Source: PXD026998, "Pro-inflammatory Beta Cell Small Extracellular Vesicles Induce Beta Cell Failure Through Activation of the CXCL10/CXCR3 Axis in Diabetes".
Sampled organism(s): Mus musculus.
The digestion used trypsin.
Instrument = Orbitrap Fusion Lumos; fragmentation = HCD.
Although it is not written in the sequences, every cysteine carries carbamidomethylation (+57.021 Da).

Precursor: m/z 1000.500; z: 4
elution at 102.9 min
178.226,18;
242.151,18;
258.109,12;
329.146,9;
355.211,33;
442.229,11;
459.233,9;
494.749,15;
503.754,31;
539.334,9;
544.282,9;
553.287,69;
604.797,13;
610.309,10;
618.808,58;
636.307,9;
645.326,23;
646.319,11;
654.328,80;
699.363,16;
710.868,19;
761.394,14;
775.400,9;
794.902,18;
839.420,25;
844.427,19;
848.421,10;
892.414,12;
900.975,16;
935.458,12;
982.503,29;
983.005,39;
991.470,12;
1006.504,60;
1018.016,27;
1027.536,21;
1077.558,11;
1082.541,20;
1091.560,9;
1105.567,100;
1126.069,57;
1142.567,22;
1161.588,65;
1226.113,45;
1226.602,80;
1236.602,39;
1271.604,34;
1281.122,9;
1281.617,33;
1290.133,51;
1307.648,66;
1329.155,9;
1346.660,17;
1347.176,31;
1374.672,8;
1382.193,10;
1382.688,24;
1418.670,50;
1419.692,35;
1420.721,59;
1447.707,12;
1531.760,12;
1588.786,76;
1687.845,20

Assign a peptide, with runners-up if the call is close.
TDLRFQSSAVMALQEASEAYLVGLFEDTNLCAIHAK
Estimated confidence: 99%

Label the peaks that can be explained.
- 242.15: LQ internal
- 258.11: QE internal
- 329.15: QEA internal
- 355.21: y3
- 442.23: ALQE internal
- 459.23: b8-H2O(2+)
- 494.75: b9-H2O(2+)
- 503.75: b9(2+)
- 539.33: y5
- 544.28: b10-H2O(2+)
- 553.29: b10(2+)
- 618.81: b11(2+)
- 636.31: y11(2+)
- 645.33: b12-H2O(2+)
- 654.33: b12(2+)
- 699.36: y6
- 710.87: b13(2+)
- 761.39: b6
- 794.90: y14(2+)
- 839.42: b15(2+)
- 844.43: y15(2+)
- 848.42: b7
- 900.98: y16(2+)
- 935.46: b8
- 982.50: y17(2+)
- 983.01: y17(2+)+i
- 1006.50: b9
- 1018.02: y18(2+)
- 1027.54: y9
- 1082.54: y19(2+)
- 1105.57: b10
- 1126.07: y20(2+)
- 1142.57: y10
- 1161.59: y21(2+)
- 1226.11: y22(2+)
- 1236.60: b11
- 1271.60: y11
- 1281.12: y23-H2O(2+)
- 1281.62: y23-NH3(2+)
- 1290.13: y23(2+)
- 1307.65: b12
- 1346.66: y24(2+)
- 1382.19: y25(2+)
- 1382.69: y25(2+)+i
- 1418.67: y12
- 1420.72: b13
- 1447.71: y26(2+)
- 1531.76: y13
- 1588.79: y14
- 1687.85: y15